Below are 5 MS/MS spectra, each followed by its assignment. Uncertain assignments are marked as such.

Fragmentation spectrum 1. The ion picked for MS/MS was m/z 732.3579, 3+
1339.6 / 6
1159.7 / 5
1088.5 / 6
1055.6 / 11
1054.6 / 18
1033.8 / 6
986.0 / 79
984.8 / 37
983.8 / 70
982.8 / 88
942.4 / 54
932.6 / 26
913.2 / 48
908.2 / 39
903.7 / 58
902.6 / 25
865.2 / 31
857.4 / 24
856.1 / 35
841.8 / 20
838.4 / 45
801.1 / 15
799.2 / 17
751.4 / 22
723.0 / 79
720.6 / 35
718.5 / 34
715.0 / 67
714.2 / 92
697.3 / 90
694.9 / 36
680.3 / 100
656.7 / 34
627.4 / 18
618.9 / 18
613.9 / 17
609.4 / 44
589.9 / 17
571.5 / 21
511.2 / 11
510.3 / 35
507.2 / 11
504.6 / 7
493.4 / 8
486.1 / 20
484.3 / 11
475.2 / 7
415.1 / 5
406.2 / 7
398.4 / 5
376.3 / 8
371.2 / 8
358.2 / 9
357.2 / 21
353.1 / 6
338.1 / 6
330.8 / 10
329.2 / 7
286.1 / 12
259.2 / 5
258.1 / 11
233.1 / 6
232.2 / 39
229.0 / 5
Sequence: DIGAELKREESESAAVYN(deam)GR 0.99
Interpreted peaks:
1339.6 / 6 [b12-H2O]
1159.7 / 5 [?]
1088.5 / 6 [?]
1055.6 / 11 [y10 iso1]
1054.6 / 18 [y10]
1033.8 / 6 [?]
986.0 / 79 [?]
984.8 / 37 [?]
983.8 / 70 [?]
982.8 / 88 [b18²⁺]
942.4 / 54 [?]
932.6 / 26 [?]
913.2 / 48 [?]
908.2 / 39 [?]
903.7 / 58 [?]
902.6 / 25 [?]
865.2 / 31 [?]
857.4 / 24 [?]
856.1 / 35 [?]
841.8 / 20 [?]
838.4 / 45 [y8]
801.1 / 15 [?]
799.2 / 17 [y14²⁺]
751.4 / 22 [y7]
723.0 / 79 [b13²⁺]
720.6 / 35 [?]
718.5 / 34 [?]
715.0 / 67 [?]
714.2 / 92 [?]
697.3 / 90 [?]
694.9 / 36 [?]
680.3 / 100 [y6]
656.7 / 34 [y18³⁺ or y12²⁺]
627.4 / 18 [?]
618.9 / 18 [?]
613.9 / 17 [y16³⁺]
609.4 / 44 [y5]
589.9 / 17 [?]
571.5 / 21 [b10²⁺]
511.2 / 11 [y4 iso1]
510.3 / 35 [y4]
507.2 / 11 [b9²⁺]
504.6 / 7 [?]
493.4 / 8 [y4-NH3]
486.1 / 20 [b5]
484.3 / 11 [y9²⁺ or y13-H2O³⁺]
475.2 / 7 [?]
415.1 / 5 [?]
406.2 / 7 [?]
398.4 / 5 [?]
376.3 / 8 [y7²⁺]
371.2 / 8 [?]
358.2 / 9 [?]
357.2 / 21 [b4]
353.1 / 6 [?]
338.1 / 6 [?]
330.8 / 10 [?]
329.2 / 7 [?]
286.1 / 12 [b3]
259.2 / 5 [?]
258.1 / 11 [?]
233.1 / 6 [?]
232.2 / 39 [y2]
229.0 / 5 [b2]

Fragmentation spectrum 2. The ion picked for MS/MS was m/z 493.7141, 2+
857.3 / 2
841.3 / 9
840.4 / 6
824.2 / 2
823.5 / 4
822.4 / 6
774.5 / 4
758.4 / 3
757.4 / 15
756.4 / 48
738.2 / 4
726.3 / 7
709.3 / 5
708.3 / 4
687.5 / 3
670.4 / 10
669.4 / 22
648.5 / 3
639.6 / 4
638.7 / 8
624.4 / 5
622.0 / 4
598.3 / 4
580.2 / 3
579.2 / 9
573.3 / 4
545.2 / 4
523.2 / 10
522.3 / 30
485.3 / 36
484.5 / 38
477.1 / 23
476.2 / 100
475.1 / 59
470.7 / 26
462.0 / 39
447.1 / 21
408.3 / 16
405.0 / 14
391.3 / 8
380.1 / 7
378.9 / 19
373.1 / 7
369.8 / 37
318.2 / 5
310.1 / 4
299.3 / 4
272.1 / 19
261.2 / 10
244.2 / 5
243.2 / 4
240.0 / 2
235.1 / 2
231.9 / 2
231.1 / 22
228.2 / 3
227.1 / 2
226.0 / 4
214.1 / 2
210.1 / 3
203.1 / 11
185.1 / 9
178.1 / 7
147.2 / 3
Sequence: (fo)-DSSFNFNK 0.65; or DS(fo)SFNFNK 0.10
Interpreted peaks under the best match:
857.3 / 2 [?]
841.3 / 9 [?]
840.4 / 6 [b7]
824.2 / 2 [?]
823.5 / 4 [?]
822.4 / 6 [b7-H2O]
774.5 / 4 [?]
758.4 / 3 [?]
757.4 / 15 [y6 iso1]
756.4 / 48 [y6]
738.2 / 4 [?]
726.3 / 7 [b6]
709.3 / 5 [b6-NH3]
708.3 / 4 [b6-H2O]
687.5 / 3 [?]
670.4 / 10 [y5 iso1]
669.4 / 22 [y5]
648.5 / 3 [?]
639.6 / 4 [?]
638.7 / 8 [?]
624.4 / 5 [?]
622.0 / 4 [?]
598.3 / 4 [?]
580.2 / 3 [b5 iso1]
579.2 / 9 [b5]
573.3 / 4 [?]
545.2 / 4 [?]
523.2 / 10 [y4 iso1]
522.3 / 30 [y4]
485.3 / 36 [?]
484.5 / 38 [precursor-H2O²⁺]
477.1 / 23 [?]
476.2 / 100 [?]
475.1 / 59 [?]
470.7 / 26 [?]
462.0 / 39 [?]
447.1 / 21 [b4-H2O]
408.3 / 16 [y3]
405.0 / 14 [?]
391.3 / 8 [y3-NH3]
380.1 / 7 [?]
378.9 / 19 [y6²⁺]
373.1 / 7 [?]
369.8 / 37 [y6-H2O²⁺]
318.2 / 5 [b3]
310.1 / 4 [?]
299.3 / 4 [?]
272.1 / 19 [?]
261.2 / 10 [y2]
244.2 / 5 [y2-NH3]
243.2 / 4 [y2-H2O]
240.0 / 2 [?]
235.1 / 2 [?]
231.9 / 2 [?]
231.1 / 22 [b2]
228.2 / 3 [?]
227.1 / 2 [?]
226.0 / 4 [?]
214.1 / 2 [?]
210.1 / 3 [?]
203.1 / 11 [a2]
185.1 / 9 [?]
178.1 / 7 [?]
147.2 / 3 [y1]

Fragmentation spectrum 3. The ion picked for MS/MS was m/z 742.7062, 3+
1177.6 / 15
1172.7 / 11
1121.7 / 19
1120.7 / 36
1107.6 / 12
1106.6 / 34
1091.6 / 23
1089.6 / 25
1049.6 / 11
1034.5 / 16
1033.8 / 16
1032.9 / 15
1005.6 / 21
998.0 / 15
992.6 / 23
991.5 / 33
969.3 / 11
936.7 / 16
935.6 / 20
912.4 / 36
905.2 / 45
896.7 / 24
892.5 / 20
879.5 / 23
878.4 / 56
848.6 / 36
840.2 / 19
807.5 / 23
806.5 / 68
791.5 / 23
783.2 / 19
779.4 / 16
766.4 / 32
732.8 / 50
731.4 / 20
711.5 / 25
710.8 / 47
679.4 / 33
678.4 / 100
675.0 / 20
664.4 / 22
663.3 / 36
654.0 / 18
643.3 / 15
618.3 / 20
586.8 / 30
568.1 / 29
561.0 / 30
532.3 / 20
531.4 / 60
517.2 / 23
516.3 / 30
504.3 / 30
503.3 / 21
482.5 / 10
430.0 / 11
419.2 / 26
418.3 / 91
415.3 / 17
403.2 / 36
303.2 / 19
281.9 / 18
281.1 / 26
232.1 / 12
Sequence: YIPM(ox)VDAILSVSNPDEISPK plus a sodium ion in place of a proton (+21.982 Da), site not determined 0.25
Interpreted peaks:
1177.6 / 15 [?]
1172.7 / 11 [?]
1121.7 / 19 [?]
1120.7 / 36 [?]
1107.6 / 12 [?]
1106.6 / 34 [?]
1091.6 / 23 [?]
1089.6 / 25 [?]
1049.6 / 11 [?]
1034.5 / 16 [?]
1033.8 / 16 [?]
1032.9 / 15 [?]
1005.6 / 21 [?]
998.0 / 15 [?]
992.6 / 23 [?]
991.5 / 33 [?]
969.3 / 11 [?]
936.7 / 16 [?]
935.6 / 20 [?]
912.4 / 36 [?]
905.2 / 45 [?]
896.7 / 24 [?]
892.5 / 20 [?]
879.5 / 23 [?]
878.4 / 56 [?]
848.6 / 36 [?]
840.2 / 19 [?]
807.5 / 23 [?]
806.5 / 68 [b7]
791.5 / 23 [?]
783.2 / 19 [?]
779.4 / 16 [?]
766.4 / 32 [?]
732.8 / 50 [?]
731.4 / 20 [?]
711.5 / 25 [?]
710.8 / 47 [y13²⁺ or b13²⁺]
679.4 / 33 [?]
678.4 / 100 [?]
675.0 / 20 [?]
664.4 / 22 [?]
663.3 / 36 [?]
654.0 / 18 [?]
643.3 / 15 [?]
618.3 / 20 [?]
586.8 / 30 [?]
568.1 / 29 [?]
561.0 / 30 [?]
532.3 / 20 [?]
531.4 / 60 [?]
517.2 / 23 [?]
516.3 / 30 [?]
504.3 / 30 [?]
503.3 / 21 [b4-H2O]
482.5 / 10 [?]
430.0 / 11 [?]
419.2 / 26 [?]
418.3 / 91 [?]
415.3 / 17 [?]
403.2 / 36 [?]
303.2 / 19 [?]
281.9 / 18 [?]
281.1 / 26 [?]
232.1 / 12 [?]

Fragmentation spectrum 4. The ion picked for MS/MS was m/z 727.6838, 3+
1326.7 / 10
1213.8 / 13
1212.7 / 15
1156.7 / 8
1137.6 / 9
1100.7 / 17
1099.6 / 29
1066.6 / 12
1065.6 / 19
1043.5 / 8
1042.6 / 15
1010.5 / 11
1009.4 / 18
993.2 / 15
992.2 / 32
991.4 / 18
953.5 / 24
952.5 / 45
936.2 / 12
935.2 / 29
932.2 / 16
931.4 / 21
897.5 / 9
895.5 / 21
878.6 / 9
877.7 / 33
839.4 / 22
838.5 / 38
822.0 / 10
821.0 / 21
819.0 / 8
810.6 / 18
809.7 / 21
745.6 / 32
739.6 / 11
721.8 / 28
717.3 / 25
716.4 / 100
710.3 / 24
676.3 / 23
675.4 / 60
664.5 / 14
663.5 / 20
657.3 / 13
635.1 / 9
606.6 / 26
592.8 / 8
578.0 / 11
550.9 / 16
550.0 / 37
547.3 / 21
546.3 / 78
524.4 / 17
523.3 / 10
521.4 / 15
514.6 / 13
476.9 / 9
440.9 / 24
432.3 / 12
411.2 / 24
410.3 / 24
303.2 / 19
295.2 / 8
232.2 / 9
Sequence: QALDLYH(cam)FALNYENEAGR 0.70
Interpreted peaks:
1326.7 / 10 [?]
1213.8 / 13 [?]
1212.7 / 15 [?]
1156.7 / 8 [?]
1137.6 / 9 [?]
1100.7 / 17 [?]
1099.6 / 29 [?]
1066.6 / 12 [y9 iso1]
1065.6 / 19 [y9]
1043.5 / 8 [?]
1042.6 / 15 [?]
1010.5 / 11 [?]
1009.4 / 18 [?]
993.2 / 15 [?]
992.2 / 32 [?]
991.4 / 18 [y16²⁺]
953.5 / 24 [y8 iso1]
952.5 / 45 [y8]
936.2 / 12 [?]
935.2 / 29 [y15²⁺]
932.2 / 16 [?]
931.4 / 21 [?]
897.5 / 9 [?]
895.5 / 21 [?]
878.6 / 9 [?]
877.7 / 33 [y14²⁺]
839.4 / 22 [y7 iso1]
838.5 / 38 [y7]
822.0 / 10 [?]
821.0 / 21 [y13²⁺]
819.0 / 8 [?]
810.6 / 18 [?]
809.7 / 21 [?]
745.6 / 32 [?]
739.6 / 11 [y12²⁺]
721.8 / 28 [precursor-H2O³⁺]
717.3 / 25 [?]
716.4 / 100 [?]
710.3 / 24 [?]
676.3 / 23 [y6 iso1]
675.4 / 60 [y6]
664.5 / 14 [?]
663.5 / 20 [b11-H2O²⁺]
657.3 / 13 [y6-H2O]
635.1 / 9 [?]
606.6 / 26 [b10-H2O²⁺]
592.8 / 8 [?]
578.0 / 11 [?]
550.9 / 16 [?]
550.0 / 37 [b9-H2O²⁺]
547.3 / 21 [y5 iso1]
546.3 / 78 [y5]
524.4 / 17 [b5-NH3 or y9-H2O²⁺]
523.3 / 10 [b5-H2O or b8²⁺]
521.4 / 15 [?]
514.6 / 13 [?]
476.9 / 9 [y8²⁺]
440.9 / 24 [?]
432.3 / 12 [y4]
411.2 / 24 [?]
410.3 / 24 [b4-H2O]
303.2 / 19 [y3]
295.2 / 8 [b3-H2O]
232.2 / 9 [y2]

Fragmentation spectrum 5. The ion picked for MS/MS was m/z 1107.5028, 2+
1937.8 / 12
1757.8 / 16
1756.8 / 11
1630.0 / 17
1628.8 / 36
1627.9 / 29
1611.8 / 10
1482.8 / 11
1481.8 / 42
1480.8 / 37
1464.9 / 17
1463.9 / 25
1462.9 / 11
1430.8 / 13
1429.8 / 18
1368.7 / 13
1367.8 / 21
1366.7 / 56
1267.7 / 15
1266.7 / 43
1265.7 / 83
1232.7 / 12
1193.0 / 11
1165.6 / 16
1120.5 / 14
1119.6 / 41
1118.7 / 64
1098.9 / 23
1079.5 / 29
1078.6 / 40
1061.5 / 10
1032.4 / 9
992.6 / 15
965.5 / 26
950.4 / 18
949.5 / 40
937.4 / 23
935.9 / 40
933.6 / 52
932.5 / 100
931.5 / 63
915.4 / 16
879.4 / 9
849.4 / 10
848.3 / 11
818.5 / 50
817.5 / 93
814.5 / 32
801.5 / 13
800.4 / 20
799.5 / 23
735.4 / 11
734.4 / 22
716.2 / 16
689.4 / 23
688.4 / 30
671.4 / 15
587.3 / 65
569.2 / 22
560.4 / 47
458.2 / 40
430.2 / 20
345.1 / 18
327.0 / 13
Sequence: (fo)-NSDLEFNTFWDEKGNEIK 0.85
Interpreted peaks:
1937.8 / 12 [b16-NH3]
1757.8 / 16 [?]
1756.8 / 11 [y14]
1630.0 / 17 [?]
1628.8 / 36 [y13 iso1]
1627.9 / 29 [y13]
1611.8 / 10 [?]
1482.8 / 11 [?]
1481.8 / 42 [y12 iso1]
1480.8 / 37 [y12]
1464.9 / 17 [?]
1463.9 / 25 [?]
1462.9 / 11 [?]
1430.8 / 13 [?]
1429.8 / 18 [?]
1368.7 / 13 [?]
1367.8 / 21 [y11 iso1]
1366.7 / 56 [y11]
1267.7 / 15 [?]
1266.7 / 43 [y10 iso1]
1265.7 / 83 [y10]
1232.7 / 12 [?]
1193.0 / 11 [?]
1165.6 / 16 [?]
1120.5 / 14 [?]
1119.6 / 41 [y9 iso1]
1118.7 / 64 [y9]
1098.9 / 23 [?]
1079.5 / 29 [?]
1078.6 / 40 [b9-H2O]
1061.5 / 10 [?]
1032.4 / 9 [?]
992.6 / 15 [?]
965.5 / 26 [?]
950.4 / 18 [b8 iso1]
949.5 / 40 [b8]
937.4 / 23 [?]
935.9 / 40 [y15²⁺]
933.6 / 52 [y8 iso1]
932.5 / 100 [y8]
931.5 / 63 [b8-H2O]
915.4 / 16 [y8-NH3]
879.4 / 9 [?]
849.4 / 10 [?]
848.3 / 11 [b7]
818.5 / 50 [y7 iso1]
817.5 / 93 [y7]
814.5 / 32 [y13²⁺]
801.5 / 13 [?]
800.4 / 20 [?]
799.5 / 23 [y7-H2O]
735.4 / 11 [b6 iso1]
734.4 / 22 [b6]
716.2 / 16 [?]
689.4 / 23 [?]
688.4 / 30 [y6]
671.4 / 15 [y6-NH3]
587.3 / 65 [b5]
569.2 / 22 [b5-H2O]
560.4 / 47 [y5]
458.2 / 40 [b4]
430.2 / 20 [a4]
345.1 / 18 [b3]
327.0 / 13 [b3-H2O]

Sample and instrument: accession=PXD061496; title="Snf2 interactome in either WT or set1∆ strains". Source organism: Saccharomyces cerevisiae. The study asks whether the histone H3K4 methyltransferase complex SET1C/COMPASS interacts with and methylates the SWI/SNF remodeler subunit Snf2 in vivo. GFP-tagged Snf2 was affinity-purified with GFP nanobodies from wild-type and set1 deletion yeast strains (three biological replicates each, plus untagged controls), and co-purifying proteins and modifications were identified by LC-MS/MS. Cleaved with trypsin. Mass spectrometer used: Orbitrap Fusion. Low-resolution MS/MS; allow 0.5 m/z on fragment masses.